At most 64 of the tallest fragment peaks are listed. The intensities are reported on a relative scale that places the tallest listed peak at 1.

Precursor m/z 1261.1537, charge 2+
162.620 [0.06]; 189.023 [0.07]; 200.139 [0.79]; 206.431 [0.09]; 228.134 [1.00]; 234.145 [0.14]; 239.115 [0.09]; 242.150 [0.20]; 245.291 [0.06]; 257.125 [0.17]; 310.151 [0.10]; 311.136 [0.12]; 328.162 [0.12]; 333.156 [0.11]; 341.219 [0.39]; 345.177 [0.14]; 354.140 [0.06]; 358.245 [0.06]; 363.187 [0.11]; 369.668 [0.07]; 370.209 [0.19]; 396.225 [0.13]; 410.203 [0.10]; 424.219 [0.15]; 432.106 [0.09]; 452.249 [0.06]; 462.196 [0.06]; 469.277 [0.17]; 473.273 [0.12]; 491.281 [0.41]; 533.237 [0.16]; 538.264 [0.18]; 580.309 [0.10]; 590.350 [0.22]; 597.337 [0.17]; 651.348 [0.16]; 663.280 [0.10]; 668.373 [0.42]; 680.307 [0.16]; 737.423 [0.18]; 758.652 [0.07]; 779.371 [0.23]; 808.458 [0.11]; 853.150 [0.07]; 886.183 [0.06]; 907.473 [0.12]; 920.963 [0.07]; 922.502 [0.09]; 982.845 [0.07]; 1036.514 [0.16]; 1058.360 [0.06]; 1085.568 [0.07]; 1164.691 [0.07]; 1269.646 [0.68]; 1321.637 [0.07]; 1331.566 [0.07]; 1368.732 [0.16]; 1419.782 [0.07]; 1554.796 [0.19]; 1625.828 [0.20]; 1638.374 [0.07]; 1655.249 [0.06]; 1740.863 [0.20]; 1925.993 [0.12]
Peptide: NIIQQAIDAGEVPSYNAFVKESK
Estimated confidence: very high, 99%
Mods: none
Chemical formula: C112H177N29O37
Calculated mass: 2520.2860 Da
Precursor error: +2.7 ppm
From protein: DnaJ homolog subfamily C member 9 (DNAJC9, Q8WXX5)
Location: 161-183
Species: Homo sapiens
Neutral mass: 2520.293 Da
Residues the ladder does not order: N1-I2, G10-E11, P13-S14, S22-K23
Fragment ions: {"a2": 200.139, "b2": 228.134, "y2": 234.145, "int(IQ)": 242.150, "int(QQ)": 257.125, "int(QQA)": 328.162, "int(NAF)": 333.156, "b3": 341.219, "y3-18": 345.177, "y3": 363.187, "int(IQQ)": 370.209, "b4-17": 452.249, "int(PSYN)": 462.196, "b4": 469.277, "y4-18": 473.273, "y4": 491.281, "int(PSYNA)": 533.237, "b5-17": 580.309, "y5": 590.350, "b5": 597.337, "b6-17": 651.348, "b6": 668.373, "int(PSYNAF)": 680.307, "y6": 737.423, "y7": 808.458, "y8": 922.502, "y9": 1085.568, "y11": 1269.646, "y12": 1368.732, "y14": 1554.796, "y15": 1625.828, "y16": 1740.863}

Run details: Biological source: Homo sapiens. Conditions of this sample: clinical group: histologically normal; time: fetal; material: ovary; extract: basic reversed-phase peptide fractionation; method: basic reversed-phase fractionation, LTQ Orbitrap Elite; fraction: 17. Digestion was done with trypsin. Note that fragmentation was by HCD.